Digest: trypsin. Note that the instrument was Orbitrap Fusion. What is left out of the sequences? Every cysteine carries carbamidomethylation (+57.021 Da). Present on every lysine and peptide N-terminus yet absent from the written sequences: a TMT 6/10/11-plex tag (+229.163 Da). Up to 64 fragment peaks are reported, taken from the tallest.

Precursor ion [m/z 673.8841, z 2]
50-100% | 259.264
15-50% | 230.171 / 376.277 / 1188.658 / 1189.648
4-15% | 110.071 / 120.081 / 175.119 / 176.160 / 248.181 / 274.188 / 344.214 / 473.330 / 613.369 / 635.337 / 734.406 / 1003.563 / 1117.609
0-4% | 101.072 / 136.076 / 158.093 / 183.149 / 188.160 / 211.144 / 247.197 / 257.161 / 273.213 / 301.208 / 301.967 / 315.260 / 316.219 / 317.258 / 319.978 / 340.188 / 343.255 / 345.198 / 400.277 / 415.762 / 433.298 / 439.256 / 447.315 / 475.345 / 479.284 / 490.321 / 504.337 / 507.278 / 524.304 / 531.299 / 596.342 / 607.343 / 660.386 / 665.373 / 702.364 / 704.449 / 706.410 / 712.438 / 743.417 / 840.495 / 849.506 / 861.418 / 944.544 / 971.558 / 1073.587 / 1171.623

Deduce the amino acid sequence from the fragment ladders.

The precursor, m/z 673.8841 with charge state 2+, has neutral mass 1345.754 Da.

y ions read from the C-terminal end; the starting point is water plus a proton (19.018):
y1 175.119: +156.101 = R
y2 274.188: +99.069 = V
y 613.369: +339.181 = a stretch that the mass alone does not identify
y 712.438: +99.069 = V
y 840.495: +128.057 = Q
y 1003.563: +163.068 = Y
Taking the last y ion from MH+ leaves 343.20 = N with the terminal +229.16

The b ions, taken from the N-terminus, build up from a proton (1.007):
b1 344.214: +343.207 = N with the terminal +229.16
b2 507.278: +163.064 = Y
b3 635.337: +128.059 = Q
b4 734.406: +99.069 = V
b6 944.544: +210.138 = tentatively L/I + P, order unknown
b7 1073.587: +129.043 = E
Spacing between the final b ion and MH+ minus water: 255.16 = tentatively R + V, order unknown

These singly charged ions give only part of the sequence: NYQV<210.138>EVR.

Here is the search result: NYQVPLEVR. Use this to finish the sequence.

210.138 Da is PL, whose residues add up to 210.137.
Peptide mass: 1345.756 Da (calculated).

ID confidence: confident
Matched peaks:
mz,ion
101.07,imm(Q)
136.08,imm(Y)
158.09,y1-17
175.12,y1
230.17,tag ion
257.16,y2-17
274.19,y2
316.22,a1
340.19,PLE internal
344.21,b1
439.26,VPLE internal
479.28,a2
507.28,b2
596.34,y5-17
607.34,a3
613.37,y5
635.34,b3
665.37,prec-17(2+)
706.41,a4
712.44,y6
734.41,b4
840.50,y7
944.54,b6
1003.56,y8
1073.59,b7